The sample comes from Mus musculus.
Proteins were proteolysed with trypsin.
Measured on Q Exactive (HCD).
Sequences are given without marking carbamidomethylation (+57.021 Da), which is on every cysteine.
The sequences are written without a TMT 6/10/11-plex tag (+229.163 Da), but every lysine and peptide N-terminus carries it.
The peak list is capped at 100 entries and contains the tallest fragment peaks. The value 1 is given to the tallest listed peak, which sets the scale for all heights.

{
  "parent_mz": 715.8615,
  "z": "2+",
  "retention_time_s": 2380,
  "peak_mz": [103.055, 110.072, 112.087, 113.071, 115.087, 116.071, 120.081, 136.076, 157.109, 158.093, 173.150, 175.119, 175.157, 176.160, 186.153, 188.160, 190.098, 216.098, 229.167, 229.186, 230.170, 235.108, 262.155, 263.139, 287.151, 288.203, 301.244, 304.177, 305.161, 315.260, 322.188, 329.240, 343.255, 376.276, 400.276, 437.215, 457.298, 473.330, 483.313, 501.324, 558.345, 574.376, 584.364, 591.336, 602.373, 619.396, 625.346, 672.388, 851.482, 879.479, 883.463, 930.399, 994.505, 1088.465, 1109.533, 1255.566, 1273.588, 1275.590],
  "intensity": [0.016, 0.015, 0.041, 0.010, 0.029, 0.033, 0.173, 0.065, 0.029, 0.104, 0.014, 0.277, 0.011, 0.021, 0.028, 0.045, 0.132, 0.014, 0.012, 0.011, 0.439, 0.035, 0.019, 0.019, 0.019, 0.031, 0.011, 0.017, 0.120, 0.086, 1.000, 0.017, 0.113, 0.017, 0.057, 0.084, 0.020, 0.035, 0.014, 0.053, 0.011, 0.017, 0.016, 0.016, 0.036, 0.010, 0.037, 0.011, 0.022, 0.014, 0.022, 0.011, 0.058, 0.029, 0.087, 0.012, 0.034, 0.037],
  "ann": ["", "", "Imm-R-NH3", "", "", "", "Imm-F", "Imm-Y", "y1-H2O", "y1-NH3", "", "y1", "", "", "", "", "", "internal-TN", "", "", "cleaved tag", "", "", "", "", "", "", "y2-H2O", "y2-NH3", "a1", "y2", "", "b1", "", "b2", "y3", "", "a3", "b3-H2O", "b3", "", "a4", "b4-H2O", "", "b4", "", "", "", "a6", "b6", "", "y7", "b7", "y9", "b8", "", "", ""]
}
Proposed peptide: LGTTNYDDFR (secure, 99%)
PTMs: only the fixed ones; Molecular formula: C60[13C]4H96N15[15N]O21; Mass error: +3.1 ppm; Share of listed intensity explained: 80%; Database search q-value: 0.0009; From protein: Stonin-2 (Ston2, Q8BZ60); Protein's organism: Mus musculus; Precursor neutral mass: 1429.708 Da